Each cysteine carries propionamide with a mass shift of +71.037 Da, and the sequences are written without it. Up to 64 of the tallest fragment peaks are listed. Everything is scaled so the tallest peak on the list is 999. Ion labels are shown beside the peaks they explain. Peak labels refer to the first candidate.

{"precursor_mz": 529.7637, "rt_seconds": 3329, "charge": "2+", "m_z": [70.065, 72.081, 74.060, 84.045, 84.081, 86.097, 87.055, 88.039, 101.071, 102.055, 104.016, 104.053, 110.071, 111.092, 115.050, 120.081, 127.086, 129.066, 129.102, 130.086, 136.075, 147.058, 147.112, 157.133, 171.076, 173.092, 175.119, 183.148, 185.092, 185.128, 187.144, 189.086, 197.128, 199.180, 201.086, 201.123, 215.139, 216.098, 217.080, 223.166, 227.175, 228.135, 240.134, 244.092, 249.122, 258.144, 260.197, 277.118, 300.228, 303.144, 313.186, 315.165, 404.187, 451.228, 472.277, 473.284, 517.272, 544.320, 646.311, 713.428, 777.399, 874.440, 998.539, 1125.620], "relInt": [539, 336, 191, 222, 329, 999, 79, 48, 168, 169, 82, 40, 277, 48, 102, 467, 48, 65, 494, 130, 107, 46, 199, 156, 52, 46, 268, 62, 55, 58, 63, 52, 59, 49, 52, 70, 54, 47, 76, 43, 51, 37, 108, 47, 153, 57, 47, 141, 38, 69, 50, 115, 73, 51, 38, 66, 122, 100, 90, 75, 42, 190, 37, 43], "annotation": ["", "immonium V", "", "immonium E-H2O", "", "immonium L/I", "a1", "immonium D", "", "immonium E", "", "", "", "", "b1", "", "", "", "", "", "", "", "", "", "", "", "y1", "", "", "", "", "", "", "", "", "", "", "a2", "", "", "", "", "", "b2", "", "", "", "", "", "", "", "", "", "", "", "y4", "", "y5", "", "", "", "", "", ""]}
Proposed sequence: (+43.01)-AEGDVAALNR
Confidence: less likely
Lower-ranked matches: n/a
Measured neutral mass: 1057.513 Da

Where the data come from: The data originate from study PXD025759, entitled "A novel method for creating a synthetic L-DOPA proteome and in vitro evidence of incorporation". Sample: Homo sapiens. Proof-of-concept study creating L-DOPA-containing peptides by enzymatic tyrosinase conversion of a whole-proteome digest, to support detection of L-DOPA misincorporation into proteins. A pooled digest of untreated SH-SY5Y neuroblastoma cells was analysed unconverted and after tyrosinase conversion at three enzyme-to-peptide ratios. Digest: trypsin. The experiment used Q Exactive as its mass spectrometer.